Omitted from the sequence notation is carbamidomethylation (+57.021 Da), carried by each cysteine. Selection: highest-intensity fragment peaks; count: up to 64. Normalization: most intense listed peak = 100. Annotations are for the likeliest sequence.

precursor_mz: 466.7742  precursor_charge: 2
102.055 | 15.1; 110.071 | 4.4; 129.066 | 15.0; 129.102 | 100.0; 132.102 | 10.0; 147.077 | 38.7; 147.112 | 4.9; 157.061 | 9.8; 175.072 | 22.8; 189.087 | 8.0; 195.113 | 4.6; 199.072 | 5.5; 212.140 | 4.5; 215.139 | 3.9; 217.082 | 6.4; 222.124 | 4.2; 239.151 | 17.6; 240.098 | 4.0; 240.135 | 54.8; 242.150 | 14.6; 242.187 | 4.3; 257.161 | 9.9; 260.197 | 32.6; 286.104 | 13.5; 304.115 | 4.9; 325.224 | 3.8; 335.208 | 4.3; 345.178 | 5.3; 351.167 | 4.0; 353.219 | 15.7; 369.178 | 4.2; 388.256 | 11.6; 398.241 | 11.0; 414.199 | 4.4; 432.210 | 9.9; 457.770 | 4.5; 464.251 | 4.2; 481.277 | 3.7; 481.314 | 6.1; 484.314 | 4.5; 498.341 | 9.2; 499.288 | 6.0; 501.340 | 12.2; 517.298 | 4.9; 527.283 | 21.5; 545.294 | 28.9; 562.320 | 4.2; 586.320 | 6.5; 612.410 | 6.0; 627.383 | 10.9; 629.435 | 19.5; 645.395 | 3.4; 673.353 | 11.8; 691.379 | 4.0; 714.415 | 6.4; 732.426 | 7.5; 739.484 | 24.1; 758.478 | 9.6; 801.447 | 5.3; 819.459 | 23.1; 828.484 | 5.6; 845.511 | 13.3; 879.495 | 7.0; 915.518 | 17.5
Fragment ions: 102.055 (imm E); 132.102 (y1); 147.077 (a2); 157.061 (b2-18); 175.072 (b2); 242.187 (y2-18); 260.197 (y2); 286.104 (b3-18); 304.115 (b3); 345.178 (int. SEK); 388.256 (y3); 414.199 (b4-18); 432.210 (b4); 457.770 (parent-18^2); 484.314 (y4-17); 498.341 (int. KIQK); 499.288 (int. EKIQ); 501.340 (y4); 517.298 (a5); 527.283 (b5-18); 545.294 (b5); 612.410 (y5-17); 629.435 (y5); 673.353 (b6); 758.478 (y6); 801.447 (b7); 828.484 (y7-17); 845.511 (y7)
Best candidate: SSEKIQKL
Confidence in the match: high, 99%
Other candidates: nothing close
PTMs: none
Molecular formula: C40H73N11O14
Calculated monoisotopic mass: 931.5338 Da
Share of listed intensity explained: 44%
Bonds covered: 7 of 7
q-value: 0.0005
Specificity: one end was not made by the enzyme
Stretches of unproven order: none

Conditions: Source organism: Caenorhabditis elegans. The study asks whether the disordered C-terminal domain of the synaptonemal complex protein SYP-4 carries phosphorylation sites that regulate meiotic crossovers in C. elegans. HA-tagged SYP-4 was immunoprecipitated from meiotic nuclei of synchronised young adults (three biological replicates; two trypsin-digested, one chymotrypsin-digested) and analysed for phosphosites. There are no treatment or genotype comparisons. Experimental condition: strain: syp-4::ha(ie29); gfp::cosa-1(meIs8); genotype: HA-tagged SYP-4, GFP-tagged COSA-1; material: meiotic nuclei from germline; time: young adult (48 hours after L1); medium: peptone-enriched nematode growth medium with E. coli OP50; treatment: bait: anti-HA antibody (SYP-4::HA); extract: anti-HA immunoprecipitation, in-gel digestion. The digest was prepared with chymotrypsin.